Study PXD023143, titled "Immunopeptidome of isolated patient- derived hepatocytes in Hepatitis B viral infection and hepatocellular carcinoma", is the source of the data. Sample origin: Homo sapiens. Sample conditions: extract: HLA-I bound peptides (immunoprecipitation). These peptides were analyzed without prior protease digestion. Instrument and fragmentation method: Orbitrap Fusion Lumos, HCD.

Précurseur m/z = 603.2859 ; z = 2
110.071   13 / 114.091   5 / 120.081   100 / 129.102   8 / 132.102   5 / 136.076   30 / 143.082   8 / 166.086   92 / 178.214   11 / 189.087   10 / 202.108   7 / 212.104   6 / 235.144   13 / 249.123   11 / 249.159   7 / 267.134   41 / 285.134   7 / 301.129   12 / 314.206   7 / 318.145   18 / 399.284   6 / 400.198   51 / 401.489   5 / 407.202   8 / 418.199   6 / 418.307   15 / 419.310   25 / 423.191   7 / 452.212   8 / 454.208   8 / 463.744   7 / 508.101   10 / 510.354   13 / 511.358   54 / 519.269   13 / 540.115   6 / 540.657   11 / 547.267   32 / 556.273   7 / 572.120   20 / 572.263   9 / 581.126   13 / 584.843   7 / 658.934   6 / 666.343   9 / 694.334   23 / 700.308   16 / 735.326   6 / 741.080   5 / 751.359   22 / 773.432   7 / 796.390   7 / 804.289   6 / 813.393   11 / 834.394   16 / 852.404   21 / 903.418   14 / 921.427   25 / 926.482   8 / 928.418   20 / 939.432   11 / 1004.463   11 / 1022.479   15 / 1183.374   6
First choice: VYHFFGTSTF (0.99)
Molecular formula: C60H76N12O15
Mass error: +1.6 ppm
Matched intensity: 55%
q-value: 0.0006
Protein: All-trans-retinol dehydrogenase [NAD(+)] ADH4 (ADH4, P08319)
Residues: 143-152
Species: Homo sapiens
Precursor neutral mass: 1204.557 Da
Annotation: imm F = 120.081, y1+ = 166.086, b3+ = 400.198, y2+ = 267.134, b4+ = 547.267, imm Y = 136.076, b8-H2O+ = 921.427, b5+ = 694.334, b6+ = 751.359, b7+ = 852.404, b7-H2O+ = 834.394, b9-H2O+ = 1022.479, imm H = 110.071, a2+ = 235.144, a4+ = 519.269, int. YH = 301.129, b8+ = 939.432, y2-H2O+ = 249.123, int. TS = 189.087, a5+ = 666.343, int. HF = 285.134